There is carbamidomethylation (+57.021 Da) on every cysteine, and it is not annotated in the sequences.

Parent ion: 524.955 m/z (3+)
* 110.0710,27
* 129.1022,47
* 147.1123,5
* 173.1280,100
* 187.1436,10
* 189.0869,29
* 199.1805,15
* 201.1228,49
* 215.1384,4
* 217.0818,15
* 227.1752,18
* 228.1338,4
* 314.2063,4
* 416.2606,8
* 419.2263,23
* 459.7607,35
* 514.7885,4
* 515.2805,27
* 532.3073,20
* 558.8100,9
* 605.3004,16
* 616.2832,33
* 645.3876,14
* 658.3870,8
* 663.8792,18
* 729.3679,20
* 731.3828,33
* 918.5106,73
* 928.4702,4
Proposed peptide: RMQEALAQLLGQSK
Reliability: 0.90
Molecular formula: C66H117N21O21S
Calculated monoisotopic mass: 1571.8454 Da
Matched intensity: 29%
Backbone bonds with an ion: 6 of 13
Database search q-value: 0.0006
Protein: Dienelactone hydrolase family protein (PP_4178, Q88FC0)
Location: 96-109
Taxon: Pseudomonas putida
Neutral mass: 1571.843 Da
Marked peaks:
- 129.1022: y1-18
- 147.1123: y1
- 419.2263: y4
- 515.2805: y5-17
- 532.3073: y5
- 616.2832: b5
- 645.3876: y6
- 729.3679: b6
- 928.4702: b8

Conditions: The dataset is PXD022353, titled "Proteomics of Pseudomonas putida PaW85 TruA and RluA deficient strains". Source species: Pseudomonas putida KT2440. The sample: strain: PaW85 (KT2440 isogenic); material: whole cells; genotype: rluA deletion; medium: M9 glucose + casamino acids; time: mid-log phase. Enzyme used for proteolysis: trypsin. Source instrument: LTQ Orbitrap XL.